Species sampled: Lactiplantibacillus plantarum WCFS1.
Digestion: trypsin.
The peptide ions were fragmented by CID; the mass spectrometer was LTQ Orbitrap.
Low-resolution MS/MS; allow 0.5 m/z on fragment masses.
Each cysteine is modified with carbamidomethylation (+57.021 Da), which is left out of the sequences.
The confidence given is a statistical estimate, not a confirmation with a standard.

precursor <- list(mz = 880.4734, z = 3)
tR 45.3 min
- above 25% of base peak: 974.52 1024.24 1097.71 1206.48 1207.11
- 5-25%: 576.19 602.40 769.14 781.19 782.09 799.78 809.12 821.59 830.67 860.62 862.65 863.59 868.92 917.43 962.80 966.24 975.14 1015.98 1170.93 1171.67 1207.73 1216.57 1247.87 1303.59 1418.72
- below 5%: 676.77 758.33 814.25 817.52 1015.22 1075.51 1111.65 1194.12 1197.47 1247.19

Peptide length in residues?
Number of residues: 24.

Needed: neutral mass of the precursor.
2638.398 Da, which is the difference m/z − 1.00728 multiplied by 3.

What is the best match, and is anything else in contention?
QVAFFVNNSQVSDKLVTNMVSLAK [0.99]

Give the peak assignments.
  576.19 b5-17
  602.40 y11^2+
  781.19 y21^3+
  830.67 b15-18^2+
  860.62 y16^2+
  863.59 y8
  917.43 y17^2+
  962.80 y9
  974.52 y18^2+
  1015.22 y19-18^2+
  1024.24 y19^2+
  1075.51 y10
  1097.71 y20^2+
  1111.65 b20^2+
  1170.93 y21^2+
  1206.48 y22^2+
  1216.57 b11-18
  1303.59 b12-18
  1418.72 b13-18

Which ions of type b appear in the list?
b20.

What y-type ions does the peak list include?
y8, y9, y10, y11, y16, y17, y18, y19, y20, y21 and y22.